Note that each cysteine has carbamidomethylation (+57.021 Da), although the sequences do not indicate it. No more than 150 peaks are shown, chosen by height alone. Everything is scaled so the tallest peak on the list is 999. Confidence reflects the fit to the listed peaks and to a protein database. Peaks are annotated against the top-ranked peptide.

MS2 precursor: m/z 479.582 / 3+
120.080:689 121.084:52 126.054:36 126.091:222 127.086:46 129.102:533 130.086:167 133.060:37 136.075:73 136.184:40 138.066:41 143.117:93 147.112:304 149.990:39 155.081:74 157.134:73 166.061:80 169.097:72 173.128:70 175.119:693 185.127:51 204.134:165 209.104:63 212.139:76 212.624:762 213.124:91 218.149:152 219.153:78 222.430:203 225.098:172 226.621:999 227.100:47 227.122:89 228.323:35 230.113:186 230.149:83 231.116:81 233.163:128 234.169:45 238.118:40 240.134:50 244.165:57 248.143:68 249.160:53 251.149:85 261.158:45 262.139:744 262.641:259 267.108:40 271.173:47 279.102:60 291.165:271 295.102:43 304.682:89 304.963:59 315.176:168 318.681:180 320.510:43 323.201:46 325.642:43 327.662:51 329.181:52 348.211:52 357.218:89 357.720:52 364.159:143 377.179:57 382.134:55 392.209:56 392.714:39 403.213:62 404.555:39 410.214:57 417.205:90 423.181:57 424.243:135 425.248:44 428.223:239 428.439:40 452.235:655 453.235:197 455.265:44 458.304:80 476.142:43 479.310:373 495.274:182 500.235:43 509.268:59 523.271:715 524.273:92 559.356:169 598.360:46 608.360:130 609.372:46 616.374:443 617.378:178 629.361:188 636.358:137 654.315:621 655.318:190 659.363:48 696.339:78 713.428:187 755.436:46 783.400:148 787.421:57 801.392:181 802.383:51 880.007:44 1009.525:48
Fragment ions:
m/z 147.11: y1 +K
m/z 204.13: y2 +G
m/z 291.17: y3 +S
m/z 428.22: y4 +H
m/z 654.32: y6 +PE
m/z 327.66: y6 2+
m/z 801.39: y7 +F
m/z 315.18: b3 +RAS
m/z 452.24: b4 +H
m/z 226.62: b4 2+
m/z 523.27: b5 +A
m/z 262.14: b5 2+
m/z 636.36: b6 +L
m/z 318.68: b6 2+
m/z 1009.53: b9 +FPE
m/z 129.10: y1-H2O
m/z 130.09: y1-NH3
m/z 410.21: y4-H2O
m/z 424.24: a4
m/z 495.27: a5
m/z 608.36: a6
m/z 157.13: internal AL-CO
m/z 185.13: internal AL
m/z 209.10: internal HA
m/z 225.10: internal SH
m/z 227.10: internal PE
m/z 233.16: internal LF-CO
m/z 261.16: internal LF
m/z 267.11: internal EH
m/z 364.16: internal PEH
m/z 120.08: imm. F
m/z 121.08: imm. F M+1
m/z 227.12: b4 2+ M+1
m/z 234.17: internal LF-CO M+1
m/z 262.64: b5 2+ M+1
m/z 425.25: a4 M+1
m/z 453.24: b4 M+1
m/z 524.27: b5 M+1
m/z 655.32: y6 M+1
Top hit: RASHALFPEHSGK
ID confidence: 99%
Could also be: none close
Monoisotopic mass: 1435.7320 Da; Intensity explained: 56%; Cleavages seen: 9 of 12; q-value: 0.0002; Taxon: Mus musculus; Observed mass: 1435.724 Da

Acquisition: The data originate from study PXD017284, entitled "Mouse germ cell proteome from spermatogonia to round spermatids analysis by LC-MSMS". The specimen is from Mus musculus. Sample details: material: male germ cells; fraction: fraction 4. Protease used: trypsin. Spectra were acquired by HCD fragmentation; the instrument was Q Exactive HF.